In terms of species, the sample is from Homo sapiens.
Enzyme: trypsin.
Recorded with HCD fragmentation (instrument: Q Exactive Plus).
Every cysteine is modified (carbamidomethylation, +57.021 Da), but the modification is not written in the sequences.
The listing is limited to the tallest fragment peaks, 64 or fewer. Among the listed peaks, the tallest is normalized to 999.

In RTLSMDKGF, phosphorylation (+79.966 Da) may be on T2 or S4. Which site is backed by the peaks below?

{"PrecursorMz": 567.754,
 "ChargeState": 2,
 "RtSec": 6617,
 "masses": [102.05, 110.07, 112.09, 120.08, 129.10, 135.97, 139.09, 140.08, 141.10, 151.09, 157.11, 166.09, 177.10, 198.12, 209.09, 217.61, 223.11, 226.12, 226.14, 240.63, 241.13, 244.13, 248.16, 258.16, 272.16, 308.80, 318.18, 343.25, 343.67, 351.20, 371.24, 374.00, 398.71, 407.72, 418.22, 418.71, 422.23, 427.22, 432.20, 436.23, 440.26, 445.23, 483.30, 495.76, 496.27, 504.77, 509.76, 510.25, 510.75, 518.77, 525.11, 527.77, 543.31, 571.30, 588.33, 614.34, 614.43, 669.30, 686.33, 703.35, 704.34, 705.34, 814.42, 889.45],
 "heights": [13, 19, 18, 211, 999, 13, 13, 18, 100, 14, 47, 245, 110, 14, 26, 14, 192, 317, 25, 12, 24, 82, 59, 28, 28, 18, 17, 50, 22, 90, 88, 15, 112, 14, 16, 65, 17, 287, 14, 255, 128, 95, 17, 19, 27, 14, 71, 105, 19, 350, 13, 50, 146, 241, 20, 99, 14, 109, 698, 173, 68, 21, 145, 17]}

Modification at S4 explains b2 at 258.16 and b3 at 371.24; modification at T2 does not. Modification site S4, peptide RTLS[Phospho]MDKGF.

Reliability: high
Ion assignments:
166.09: y1
223.11: y2
351.20: y3
258.16: b2
371.24: b3
241.13: b2-17
440.26: b4-98
571.30: b5-98
686.33: b6-98
343.67: b6-98^2
814.42: b7-98
407.72: b7-98^2
436.23: b8-98^2
343.25: a3
518.77: parent-98^2
244.13: internal-DK
112.09: immonium R-17
120.08: immonium F